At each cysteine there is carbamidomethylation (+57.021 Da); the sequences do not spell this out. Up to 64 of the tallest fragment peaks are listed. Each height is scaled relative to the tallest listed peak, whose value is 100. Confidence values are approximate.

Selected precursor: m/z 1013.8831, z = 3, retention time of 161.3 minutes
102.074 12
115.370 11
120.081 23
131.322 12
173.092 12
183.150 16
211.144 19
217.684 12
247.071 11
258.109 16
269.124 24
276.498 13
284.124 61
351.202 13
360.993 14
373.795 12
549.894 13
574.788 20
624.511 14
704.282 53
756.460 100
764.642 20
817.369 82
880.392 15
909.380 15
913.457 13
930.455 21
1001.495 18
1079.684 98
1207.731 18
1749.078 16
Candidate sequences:
- [Delta:H(2)C(2)]-EQYEQILAFVQGTVAEGAPIIPISAQLK (uncertain, 40%)
Identified fragments:
102.074 12 none
115.370 11 none
120.081 23 immonium F
131.322 12 none
173.092 12 none
183.150 16 PI-28 internal
211.144 19 PI internal
217.684 12 none
247.071 11 none
258.109 16 EQ internal
269.124 24 none
276.498 13 none
284.124 61 b2
351.202 13 none
360.993 14 none
373.795 12 none
549.894 13 none
574.788 20 none
624.511 14 none
704.282 53 b5
756.460 100 y7
764.642 20 none
817.369 82 b6
880.392 15 none
909.380 15 none
913.457 13 none
930.455 21 b7
1001.495 18 b8
1079.684 98 y10
1207.731 18 y12
1749.078 16 none

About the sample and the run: The sample was prepared from Mus musculus. Sample conditions: strain: E14 embryonic stem cells; material: nuclear extract; genotype: endogenous N-terminal FLAG-HA-tagged Kat6b; treatment: FLAG affinity purification, bait KAT6B; extract: anti-FLAG pull-down eluate, in-gel trypsin digest. Proteins were digested with trypsin. Note that the data were acquired on Orbitrap Fusion Lumos with HCD fragmentation.